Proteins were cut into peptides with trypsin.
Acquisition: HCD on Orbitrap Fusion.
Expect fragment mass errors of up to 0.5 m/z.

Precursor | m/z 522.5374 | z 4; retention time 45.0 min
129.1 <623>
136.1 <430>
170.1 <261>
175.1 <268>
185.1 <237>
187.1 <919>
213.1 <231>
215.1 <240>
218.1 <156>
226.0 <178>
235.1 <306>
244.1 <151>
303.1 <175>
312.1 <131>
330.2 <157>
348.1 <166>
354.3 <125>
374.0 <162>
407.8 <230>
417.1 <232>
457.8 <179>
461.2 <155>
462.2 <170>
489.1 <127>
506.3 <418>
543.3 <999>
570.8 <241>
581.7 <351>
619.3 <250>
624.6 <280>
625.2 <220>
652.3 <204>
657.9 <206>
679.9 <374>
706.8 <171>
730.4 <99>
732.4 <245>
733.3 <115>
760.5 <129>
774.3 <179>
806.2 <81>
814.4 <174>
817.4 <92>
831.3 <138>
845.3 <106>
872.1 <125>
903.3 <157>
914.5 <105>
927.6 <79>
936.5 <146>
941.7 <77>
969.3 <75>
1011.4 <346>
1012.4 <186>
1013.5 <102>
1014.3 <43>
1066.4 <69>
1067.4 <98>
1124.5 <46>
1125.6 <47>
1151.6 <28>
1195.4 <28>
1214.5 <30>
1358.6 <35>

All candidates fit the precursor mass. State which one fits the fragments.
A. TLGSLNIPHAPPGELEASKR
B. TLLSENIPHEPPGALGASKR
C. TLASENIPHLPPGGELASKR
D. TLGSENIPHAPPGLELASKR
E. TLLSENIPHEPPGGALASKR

Chosen: C (TLASENIPHLPPGGELASKR).

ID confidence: 99%
Ions assigned: y1 at 175.1, a2 at 187.1, b2 at 215.1, y2 at 303.1, y9 2+ at 457.8, y4 at 461.2, y10 2+ at 506.3, y18 3+ at 625.2, y13 2+ at 679.9, y7 at 760.5, y8 at 817.4, y9 at 914.5, y10 at 1011.4, y10 isotope at 1012.4, y11 at 1124.5, y13 at 1358.6